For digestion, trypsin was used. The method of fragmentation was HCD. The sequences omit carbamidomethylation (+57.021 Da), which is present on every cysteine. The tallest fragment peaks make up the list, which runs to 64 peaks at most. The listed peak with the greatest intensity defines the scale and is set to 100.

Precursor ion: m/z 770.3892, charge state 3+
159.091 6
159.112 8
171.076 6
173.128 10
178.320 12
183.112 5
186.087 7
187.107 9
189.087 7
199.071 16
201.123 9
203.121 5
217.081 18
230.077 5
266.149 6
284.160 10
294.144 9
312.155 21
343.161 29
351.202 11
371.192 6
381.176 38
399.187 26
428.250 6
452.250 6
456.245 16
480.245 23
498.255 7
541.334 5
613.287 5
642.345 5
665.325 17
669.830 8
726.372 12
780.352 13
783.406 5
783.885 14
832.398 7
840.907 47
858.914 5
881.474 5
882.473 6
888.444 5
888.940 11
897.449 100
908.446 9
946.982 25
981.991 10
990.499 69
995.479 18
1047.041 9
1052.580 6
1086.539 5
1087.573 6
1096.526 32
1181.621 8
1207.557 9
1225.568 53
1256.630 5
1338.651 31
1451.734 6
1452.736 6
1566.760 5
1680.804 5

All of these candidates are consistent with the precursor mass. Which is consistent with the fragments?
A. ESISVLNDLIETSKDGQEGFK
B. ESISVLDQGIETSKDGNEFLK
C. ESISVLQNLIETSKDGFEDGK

Answer: A
Ion matches (b and y): 22 for A, 8 for B and 7 for C.

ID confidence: 0.99
Peaks accounted for:
* 159.11 = int SV-CO
* 173.13 = int SI-CO
* 183.11 = int SI-H2O
* 186.09 = int GQ
* 187.11 = int SV
* 189.09 = a2
* 199.07 = b2-H2O
* 201.12 = int SI
* 217.08 = b2
* 230.08 = int ND
* 312.16 = b3-H2O
* 343.16 = int LND
* 351.20 = y3
* 399.19 = b4-H2O
* 456.25 = int LNDL
* 480.25 = y4
* 498.26 = b5-H2O
* 613.29 = y11^2
* 665.33 = y6
* 669.83 = y12^2
* 726.37 = y13^2
* 780.35 = y7
* 783.89 = y14^2
* 832.40 = y15-NH3^2
* 840.91 = y15^2
* 888.44 = y16-H2O^2
* 888.94 = y16-NH3^2
* 897.45 = y16^2
* 908.45 = y8
* 946.98 = y17^2
* 981.99 = y18-NH3^2
* 990.50 = y18^2
* 995.48 = y9
* 1047.04 = y19^2
* 1096.53 = y10
* 1207.56 = y11-H2O
* 1225.57 = y11
* 1338.65 = y12
* 1451.73 = y13
* 1452.74 = y13 M+1
* 1566.76 = y14
* 1680.80 = y15